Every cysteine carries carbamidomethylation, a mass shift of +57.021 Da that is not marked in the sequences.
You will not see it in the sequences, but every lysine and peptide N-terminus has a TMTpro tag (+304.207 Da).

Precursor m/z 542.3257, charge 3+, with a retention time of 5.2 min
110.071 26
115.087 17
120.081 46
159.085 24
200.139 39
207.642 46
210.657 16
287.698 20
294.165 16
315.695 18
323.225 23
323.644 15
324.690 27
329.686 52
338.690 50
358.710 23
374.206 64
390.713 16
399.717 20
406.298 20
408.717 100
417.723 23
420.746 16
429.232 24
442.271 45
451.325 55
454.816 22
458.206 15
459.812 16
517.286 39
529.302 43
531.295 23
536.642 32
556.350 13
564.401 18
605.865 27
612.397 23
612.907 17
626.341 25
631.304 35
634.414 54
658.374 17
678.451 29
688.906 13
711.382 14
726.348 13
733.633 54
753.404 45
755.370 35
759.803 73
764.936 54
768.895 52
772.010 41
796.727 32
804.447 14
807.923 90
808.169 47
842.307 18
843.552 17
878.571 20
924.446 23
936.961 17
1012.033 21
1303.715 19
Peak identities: {"408.717": "b5-H2O++", "374.206": "b4++", "451.325": "y1", "329.686": "b3-H2O++", "338.690": "b3++", "120.081": "Imm-F", "442.271": "b1", "529.302": "b2", "536.642": "p-NH3+++", "678.451": "y3", "110.071": "Imm-H", "417.723": "b5++", "531.295": "b7++", "878.571": "y5", "564.401": "y2", "658.374": "b3-H2O"}
Putative IDs:
- HSFASLNIK (near certain, 99%)
Chemical formula: C62[13C]14H123N15[15N]4O19
Theoretical neutral mass: 1623.9594 Da
Intensity explained: 32%
Bond coverage: 8 of 8
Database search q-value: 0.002
Source protein: Peripherin (PRPH, P41219)
Precursor neutral mass: 1623.955 Da
Specificity: one end was not made by the enzyme

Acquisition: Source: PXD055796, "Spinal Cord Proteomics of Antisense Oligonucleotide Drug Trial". The sample analysed here came from Homo sapiens. Sample conditions: run type: fraction series; material: spinal cord tissue; extract: high-pH reversed-phase peptide fraction; fraction: 25. Proteins were proteolysed with trypsin. Acquired on Orbitrap Astral with HCD.